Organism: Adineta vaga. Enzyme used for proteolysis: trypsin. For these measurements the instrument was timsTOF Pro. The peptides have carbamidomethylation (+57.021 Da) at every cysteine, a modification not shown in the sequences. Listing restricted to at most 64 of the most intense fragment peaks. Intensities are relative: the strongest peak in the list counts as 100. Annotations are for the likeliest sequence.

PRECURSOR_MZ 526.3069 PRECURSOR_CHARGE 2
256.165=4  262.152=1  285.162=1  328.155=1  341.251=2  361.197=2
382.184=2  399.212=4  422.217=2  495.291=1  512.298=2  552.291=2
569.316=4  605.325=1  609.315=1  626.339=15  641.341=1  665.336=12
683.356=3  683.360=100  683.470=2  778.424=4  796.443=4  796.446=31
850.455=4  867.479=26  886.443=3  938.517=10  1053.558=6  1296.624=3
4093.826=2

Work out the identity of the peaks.
- y7, 683.360
- y9, 867.479
- y6, 626.339
- y10, 938.517
- b3, 256.165
- y8-H2O, 778.424
- y8, 796.443
- y5, 569.316
- y3, 399.212
- y9-NH3, 850.455
- y3-NH3, 382.184
- y5-NH3, 552.291
- y4, 512.298
- y5(2+), 285.162
- y2, 262.152
- y6-NH3, 609.315

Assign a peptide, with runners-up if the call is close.
LAAIGGGLHSR [0.99]

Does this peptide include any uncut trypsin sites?
There are none.

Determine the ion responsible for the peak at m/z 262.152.
The signal at m/z 262.152 corresponds to y2, namely the last 2 residues (SR), charge 1+.

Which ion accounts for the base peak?
It is y7 at m/z 683.360: the last 7 residues (GGGLHSR), charge 1+.